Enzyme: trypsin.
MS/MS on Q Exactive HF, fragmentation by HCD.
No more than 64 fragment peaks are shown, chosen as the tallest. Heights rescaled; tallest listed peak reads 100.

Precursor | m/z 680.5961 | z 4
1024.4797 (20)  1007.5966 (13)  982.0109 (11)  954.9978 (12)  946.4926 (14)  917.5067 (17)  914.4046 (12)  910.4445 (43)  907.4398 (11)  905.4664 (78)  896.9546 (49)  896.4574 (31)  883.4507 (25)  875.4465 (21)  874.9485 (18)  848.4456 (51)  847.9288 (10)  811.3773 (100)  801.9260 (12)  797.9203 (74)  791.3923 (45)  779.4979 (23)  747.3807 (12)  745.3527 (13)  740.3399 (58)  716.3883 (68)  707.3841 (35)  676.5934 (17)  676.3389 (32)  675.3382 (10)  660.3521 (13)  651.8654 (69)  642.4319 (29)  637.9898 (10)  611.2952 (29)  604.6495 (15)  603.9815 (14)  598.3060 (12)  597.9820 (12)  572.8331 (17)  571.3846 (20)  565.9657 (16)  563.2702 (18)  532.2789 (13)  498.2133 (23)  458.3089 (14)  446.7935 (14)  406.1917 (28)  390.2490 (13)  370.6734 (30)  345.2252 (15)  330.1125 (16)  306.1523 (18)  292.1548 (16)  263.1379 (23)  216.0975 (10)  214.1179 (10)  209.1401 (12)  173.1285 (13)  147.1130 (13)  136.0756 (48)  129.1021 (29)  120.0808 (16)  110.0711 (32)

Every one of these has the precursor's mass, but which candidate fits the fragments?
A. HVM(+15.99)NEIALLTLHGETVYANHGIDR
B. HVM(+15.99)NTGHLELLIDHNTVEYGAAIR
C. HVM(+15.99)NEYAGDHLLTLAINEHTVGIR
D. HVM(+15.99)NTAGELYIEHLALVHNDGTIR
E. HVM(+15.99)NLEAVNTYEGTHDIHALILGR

E: HVM(+15.99)NLEAVNTYEGTHDIHALILGR. Compare the matched b and y ions: 7 for A, 1 for B, 2 for C, 2 for D and 28 for E.

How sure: 99%
Ion assignments: H immonium 110.0711; Y immonium 136.0756; a2 209.1401; internal VN 214.1179; internal NT 216.0975; b5++ 306.1523; y3 345.2252; b6++ 370.6734; y7++ 390.2490; b7++ 406.1917; y8++ 446.7935; y4 458.3089; b4 498.2133; y14+++ 532.2789; b10++ 563.2702; y15+++ 565.9657; y10++ 572.8331; y16+++ 603.9815; b5 611.2952; y6 642.4319; y12++ 651.8654; p-NH3++++ 676.3389; p-NH3++++ isotope 676.5934; y13-H2O++ 707.3841; y13++ 716.3883; b6 740.3399; b7-CH4SO 747.3807; y7 779.4979; y14++ 797.9203; b7 811.3773; y15++ 848.4456; y16-H2O++ 896.4574; y16-NH3++ 896.9546; y16++ 905.4664; b8 910.4445; b16++ 914.4046; y17-NH3++ 946.4926; y17++ 954.9978; y18-NH3++ 982.0109; y9 1007.5966; b9 1024.4797